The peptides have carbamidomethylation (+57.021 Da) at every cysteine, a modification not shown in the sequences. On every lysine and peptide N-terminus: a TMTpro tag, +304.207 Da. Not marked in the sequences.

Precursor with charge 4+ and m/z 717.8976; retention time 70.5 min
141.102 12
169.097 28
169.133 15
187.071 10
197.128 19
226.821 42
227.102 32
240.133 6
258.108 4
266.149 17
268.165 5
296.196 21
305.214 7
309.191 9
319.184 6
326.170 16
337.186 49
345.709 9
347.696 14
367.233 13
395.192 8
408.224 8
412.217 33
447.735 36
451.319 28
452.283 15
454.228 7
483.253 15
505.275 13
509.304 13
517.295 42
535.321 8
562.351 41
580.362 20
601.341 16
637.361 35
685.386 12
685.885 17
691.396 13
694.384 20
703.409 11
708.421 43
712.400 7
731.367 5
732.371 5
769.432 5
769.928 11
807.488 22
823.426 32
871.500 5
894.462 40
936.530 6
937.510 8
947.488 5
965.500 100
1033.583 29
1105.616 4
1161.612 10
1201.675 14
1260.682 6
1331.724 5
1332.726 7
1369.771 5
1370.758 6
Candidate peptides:
#1 FGQGEAAPVVAPAPAPAPEVQT[Formyl]K 90%
Elemental formula: C118[13C]14H208N28[15N]4O38; Monoisotopic mass: 2867.5678 Da; Error: -2.3 ppm; Bonds covered: 18 of 22; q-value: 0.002; Order taken from the database: P8-V9, P12-A13, P14-A15, P16-A17
Explained peaks: 141.102: int. AP-CO, 169.097: int. AP, 169.133: int. PV-CO, 187.071: int. GE, 197.128: int. PV, 227.102: int. PE, 240.133: int. AAP, 258.108: int. QT[Formyl], 266.149: int. PAP, 268.165: int. APV, 296.196: int. PVV, 305.214: tag ion, 326.170: int. PEV, 337.186: int. APAP, 345.709: y3-H2O^2+, 367.233: int. APVV, 395.192: int. PAPE, 451.319: y1, 452.283: b1, 454.228: int. PEVQ, 505.275: int. PAPAPA, 509.304: b2, 517.295: y6^2+, 535.321: int. PVVAPA, 562.351: y2-H2O, 580.362: y2, 601.341: y8^2+, 637.361: b3, 685.386: y10^2+, 685.885: y10^2+ M+1, 691.396: y3-NH3, 694.384: b4, 708.421: y3, 769.432: y12^2+, 807.488: y4, 823.426: b5, 894.462: b6, 936.530: y5, 937.510: a7, 947.488: b7-H2O, 965.500: b7, 1033.583: y6, 1161.612: b9, 1201.675: y8, 1260.682: b10, 1331.724: b11, 1332.726: b11 M+1, 1369.771: y10

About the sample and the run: enzyme=trypsin. Source instrument: Orbitrap Fusion Lumos.